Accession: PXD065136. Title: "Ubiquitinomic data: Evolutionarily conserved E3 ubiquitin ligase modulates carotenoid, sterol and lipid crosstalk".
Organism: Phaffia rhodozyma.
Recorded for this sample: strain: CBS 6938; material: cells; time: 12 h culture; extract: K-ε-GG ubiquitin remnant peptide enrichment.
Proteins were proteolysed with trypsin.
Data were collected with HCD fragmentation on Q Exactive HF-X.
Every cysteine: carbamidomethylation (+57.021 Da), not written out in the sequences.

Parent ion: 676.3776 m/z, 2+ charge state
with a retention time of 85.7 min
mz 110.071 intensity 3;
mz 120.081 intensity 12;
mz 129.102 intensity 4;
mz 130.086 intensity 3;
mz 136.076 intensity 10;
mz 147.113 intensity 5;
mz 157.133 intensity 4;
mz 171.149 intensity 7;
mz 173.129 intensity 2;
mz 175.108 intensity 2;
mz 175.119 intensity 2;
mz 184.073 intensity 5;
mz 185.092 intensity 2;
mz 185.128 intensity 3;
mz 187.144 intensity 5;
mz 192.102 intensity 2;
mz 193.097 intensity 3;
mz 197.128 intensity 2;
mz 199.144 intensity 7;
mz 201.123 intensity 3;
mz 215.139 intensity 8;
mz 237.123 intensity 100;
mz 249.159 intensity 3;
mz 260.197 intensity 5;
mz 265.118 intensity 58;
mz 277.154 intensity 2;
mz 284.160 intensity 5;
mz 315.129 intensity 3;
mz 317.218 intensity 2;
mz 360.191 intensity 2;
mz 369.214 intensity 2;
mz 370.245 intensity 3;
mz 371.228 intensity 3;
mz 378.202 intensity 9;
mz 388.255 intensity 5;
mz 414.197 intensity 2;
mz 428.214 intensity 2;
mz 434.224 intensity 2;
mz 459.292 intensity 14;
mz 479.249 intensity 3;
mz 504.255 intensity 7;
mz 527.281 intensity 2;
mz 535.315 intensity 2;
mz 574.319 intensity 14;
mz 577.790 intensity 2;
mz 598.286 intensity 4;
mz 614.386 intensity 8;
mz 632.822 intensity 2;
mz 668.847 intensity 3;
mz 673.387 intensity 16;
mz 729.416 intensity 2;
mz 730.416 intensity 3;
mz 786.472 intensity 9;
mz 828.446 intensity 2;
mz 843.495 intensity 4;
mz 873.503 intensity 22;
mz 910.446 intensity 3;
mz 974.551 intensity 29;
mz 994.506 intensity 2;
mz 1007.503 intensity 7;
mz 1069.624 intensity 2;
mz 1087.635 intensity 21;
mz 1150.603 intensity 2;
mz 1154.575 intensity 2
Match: TYLTSLVDAQLK
Estimated probability: 99%
Runners-up: none found
Elemental formula: C61H102N14O20; Error: +0.9 ppm; Explained intensity: 76%; Bonds covered: 10 of 11; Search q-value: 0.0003; Organism: Phaffia rhodozyma; Precursor neutral mass: 1350.741 Da; Order not shown by the fragments: T1-Y2
Fragment matches: {"a2": 237.123, "b2": 265.118, "y9": 974.551, "y8": 873.503, "y10": 1087.635, "y6": 673.387, "y4": 459.292, "y5": 574.319, "immonium Y": 136.076, "y7": 786.472, "b3": 378.202, "int(LT)": 215.139, "y1": 147.113, "y2": 260.197, "y3": 388.255, "int(LT-CO)": 187.144, "y1-H2O": 129.102, "y1-NH3": 130.086, "int(YL-CO)": 249.159, "int(DAQ)": 315.129, "y3-NH3": 371.228, "int(SL)": 201.123, "y3-H2O": 370.245, "b4": 479.249, "y10-H2O++": 535.315, "int(DAQL)": 428.214, "int(SL-CO)": 173.129, "y10-H2O": 1069.624, "int(VDAQ)": 414.197, "int(YL)": 277.154, "int(LT-H2O)": 197.128, "b3-H2O": 360.191}